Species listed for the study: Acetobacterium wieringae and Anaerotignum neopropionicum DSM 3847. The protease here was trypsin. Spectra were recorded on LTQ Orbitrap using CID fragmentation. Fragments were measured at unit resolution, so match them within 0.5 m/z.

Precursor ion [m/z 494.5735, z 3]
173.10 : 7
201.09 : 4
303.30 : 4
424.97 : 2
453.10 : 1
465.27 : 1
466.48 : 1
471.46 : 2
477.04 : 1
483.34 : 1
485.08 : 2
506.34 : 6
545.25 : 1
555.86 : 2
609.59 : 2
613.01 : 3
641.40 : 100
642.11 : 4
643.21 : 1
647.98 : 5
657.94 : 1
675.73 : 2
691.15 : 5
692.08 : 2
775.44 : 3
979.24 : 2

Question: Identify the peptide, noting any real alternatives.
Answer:
* TVGNVYAM[Oxidation]DPDKR	0.99

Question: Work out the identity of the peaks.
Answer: 641.40 (y11(2+)) | 173.10 (a2) | 506.34 (y8(2+)) | 691.15 (y12(2+)) | 201.09 (b2) | 303.30 (y2) | 613.01 (y10(2+)) | 555.86 (y9(2+))